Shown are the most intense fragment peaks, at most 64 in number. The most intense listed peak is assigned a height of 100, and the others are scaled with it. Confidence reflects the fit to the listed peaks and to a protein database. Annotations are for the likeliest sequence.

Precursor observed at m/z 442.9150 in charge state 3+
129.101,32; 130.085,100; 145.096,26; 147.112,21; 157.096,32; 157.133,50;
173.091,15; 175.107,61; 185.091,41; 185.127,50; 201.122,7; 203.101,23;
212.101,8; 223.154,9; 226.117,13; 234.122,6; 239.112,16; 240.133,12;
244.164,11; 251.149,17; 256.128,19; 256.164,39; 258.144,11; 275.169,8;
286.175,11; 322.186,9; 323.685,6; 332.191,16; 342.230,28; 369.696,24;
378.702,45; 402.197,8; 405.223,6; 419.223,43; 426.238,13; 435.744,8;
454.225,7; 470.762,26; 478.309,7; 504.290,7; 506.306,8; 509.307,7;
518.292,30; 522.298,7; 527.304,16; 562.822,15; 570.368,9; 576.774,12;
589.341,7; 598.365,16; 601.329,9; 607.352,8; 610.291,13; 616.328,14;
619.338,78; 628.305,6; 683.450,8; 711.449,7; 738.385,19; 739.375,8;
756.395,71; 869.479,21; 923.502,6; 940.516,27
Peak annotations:
* 129.101 = y1-H2O
* 130.085 = y1-NH3
* 145.096 = int. TA-CO
* 147.112 = y1
* 157.133 = int. AL-CO
* 173.091 = int. TA
* 175.107 = a2
* 185.091 = b2-H2O
* 185.127 = int. AL
* 201.122 = int. TV
* 203.101 = b2
* 223.154 = int. LH-CO
* 239.112 = int. HT
* 251.149 = int. LH
* 256.128 = b3-H2O
* 256.164 = int. ALA
* 258.144 = y2-NH3
* 275.169 = y2
* 286.175 = int. TAL
* 322.186 = int. ALH
* 332.191 = y3
* 369.696 = y7-H2O++
* 378.702 = y7++
* 402.197 = y4-NH3
* 405.223 = b8++
* 419.223 = y4
* 426.238 = y8-H2O++
* 470.762 = y9++
* 518.292 = y5
* 527.304 = y10++
* 562.822 = y11++
* 601.329 = y6-H2O
* 619.338 = y6
* 738.385 = y7-H2O
* 739.375 = y7-NH3
* 756.395 = y7
* 869.479 = y8
* 940.516 = y9
Best candidate: TTALALHTVSGQK, probability 99%
PTMs: none
Calculated mass: 1325.7303 Da
Share of listed intensity explained: 79%
Backbone bonds with an ion: 11 of 12
Stretches of unproven order: none

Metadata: Digestion: trypsin. Acquisition details: instrument Orbitrap Fusion Lumos, fragmentation HCD.